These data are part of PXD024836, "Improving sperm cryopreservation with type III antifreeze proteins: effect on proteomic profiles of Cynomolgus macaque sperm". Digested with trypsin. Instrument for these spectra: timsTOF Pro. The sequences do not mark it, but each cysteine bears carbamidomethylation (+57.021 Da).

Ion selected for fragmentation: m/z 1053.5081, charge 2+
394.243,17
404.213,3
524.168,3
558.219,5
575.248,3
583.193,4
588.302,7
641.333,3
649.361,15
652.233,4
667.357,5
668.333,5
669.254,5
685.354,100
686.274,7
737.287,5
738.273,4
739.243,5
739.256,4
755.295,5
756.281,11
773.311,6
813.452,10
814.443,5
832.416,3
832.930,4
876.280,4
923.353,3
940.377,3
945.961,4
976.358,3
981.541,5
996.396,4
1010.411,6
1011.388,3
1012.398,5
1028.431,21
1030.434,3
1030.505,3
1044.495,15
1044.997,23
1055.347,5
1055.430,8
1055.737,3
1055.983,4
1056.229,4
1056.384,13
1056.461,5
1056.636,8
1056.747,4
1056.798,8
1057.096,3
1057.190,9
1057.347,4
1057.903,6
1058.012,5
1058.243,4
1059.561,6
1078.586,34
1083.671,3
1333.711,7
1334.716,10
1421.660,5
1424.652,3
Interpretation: NTNNNQSPSAPPAKPPSTQR (prob. 0.90)
Chemical formula: C86H140N30O32 | Theoretical neutral mass: 2105.0250 Da | Mass error: -11.1 ppm | Intensity explained: 62% | Precursor neutral mass: 2105.002 Da
Assignments: 588.302: y5; 685.354: y6; 813.452: y7; 981.541: y9; 1078.586: y10; 1333.711: y13; 667.357: y13^2+; 945.961: y18^2+; 558.219: b5; 686.274: b6; 773.311: b7; 1028.431: b10; 1421.660: b14; 668.333: y6-NH3; 669.254: b6-NH3; 755.295: b7-H2O; 756.281: b7-NH3; 940.377: b9-NH3; 1010.411: b10-H2O; 1011.388: b10-NH3; 1044.495: parent-H2O^2+; 1044.997: parent-NH3^2+; 394.243: int. PPAK; 1334.716: y13 M+1